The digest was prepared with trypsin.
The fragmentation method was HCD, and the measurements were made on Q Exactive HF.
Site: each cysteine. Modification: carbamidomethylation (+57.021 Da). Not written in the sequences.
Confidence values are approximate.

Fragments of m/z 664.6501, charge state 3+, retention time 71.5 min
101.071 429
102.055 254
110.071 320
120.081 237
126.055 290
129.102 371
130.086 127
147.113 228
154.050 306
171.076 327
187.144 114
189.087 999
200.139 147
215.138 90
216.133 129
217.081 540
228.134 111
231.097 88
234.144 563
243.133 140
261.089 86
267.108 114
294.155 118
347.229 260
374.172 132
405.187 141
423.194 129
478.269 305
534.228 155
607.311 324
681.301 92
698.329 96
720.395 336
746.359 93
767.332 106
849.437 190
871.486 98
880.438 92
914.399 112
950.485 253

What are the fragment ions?
189.09,a2
234.14,y2
217.08,b2
101.07,immonium Q
129.10,y1-H2O
720.40,y6
607.31,y5
110.07,immonium H
478.27,y4
347.23,y3
102.06,immonium E
950.49,y8
120.08,immonium F
147.11,y1
849.44,y7
243.13,internal EI
374.17,internal IEM
216.13,y2-H2O
130.09,y1-NH3
294.16,internal GVH
267.11,internal HE
914.40,b8
767.33,b7
746.36,y12²⁺
215.14,internal EI-CO
231.10,internal TE
261.09,internal EM

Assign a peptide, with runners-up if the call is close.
{"SEQGVHEFQTEIEMLSK": "confident, 99%"}

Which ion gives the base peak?
m/z: 189.087 | Ion: a2 | Description: the first 2 residues (SE), charge 1+, minus CO

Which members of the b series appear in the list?
b2, b7 and b8.

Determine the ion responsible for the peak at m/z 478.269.
m/z 478.269 is identified as y4, representing the last 4 residues (MLSK), charge 1+.

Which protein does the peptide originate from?
Receptor-like protein kinase FERONIA (FER, Q9SCZ4), residues 571 to 587; the same sequence is also encoded elsewhere (other genes: 4).